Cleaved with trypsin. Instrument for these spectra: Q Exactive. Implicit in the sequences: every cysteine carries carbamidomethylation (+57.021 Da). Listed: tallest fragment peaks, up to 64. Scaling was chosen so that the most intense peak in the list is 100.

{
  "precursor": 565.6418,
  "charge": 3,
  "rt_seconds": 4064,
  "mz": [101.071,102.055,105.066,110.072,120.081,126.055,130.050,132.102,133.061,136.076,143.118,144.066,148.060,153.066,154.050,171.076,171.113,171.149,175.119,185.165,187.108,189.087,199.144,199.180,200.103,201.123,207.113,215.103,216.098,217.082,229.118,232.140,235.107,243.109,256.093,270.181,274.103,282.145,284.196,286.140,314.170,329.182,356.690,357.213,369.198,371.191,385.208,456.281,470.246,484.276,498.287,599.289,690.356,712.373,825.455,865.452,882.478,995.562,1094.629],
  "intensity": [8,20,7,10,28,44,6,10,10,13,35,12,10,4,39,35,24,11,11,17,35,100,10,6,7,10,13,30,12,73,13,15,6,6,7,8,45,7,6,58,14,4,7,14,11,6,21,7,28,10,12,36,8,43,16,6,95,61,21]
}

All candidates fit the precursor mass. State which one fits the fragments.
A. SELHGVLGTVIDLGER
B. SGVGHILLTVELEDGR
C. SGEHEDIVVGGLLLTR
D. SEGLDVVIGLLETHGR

Pick D, SEGLDVVIGLLETHGR. The number of matched b and y ions is 2 for A, 2 for B, 2 for C and 14 for D.

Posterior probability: 99%
Labelled peaks: immonium E (102.055), immonium H (110.072), GL-28 internal (143.118), GL internal (171.113), VV-28 internal (171.149), y(1) (175.119), DV-28 internal (187.108), a(2) (189.087), VV internal (199.144), LD-28 internal (201.123), DV internal (215.103), b(2) (217.082), LD internal (229.118), y(2) (232.140), b(3)-18 (256.093), VIG internal (270.181), b(3) (274.103), IGL internal (284.196), GLD internal (286.140), DVV internal (314.170), y(6)(2+) (356.690), y(3) (369.198), GLDV internal (385.208), y(4) (470.246), y(9)(2+) (498.287), y(5) (599.289), y(6) (712.373), y(7) (825.455), y(8)-17 (865.452), y(8) (882.478), y(9) (995.562), y(10) (1094.629)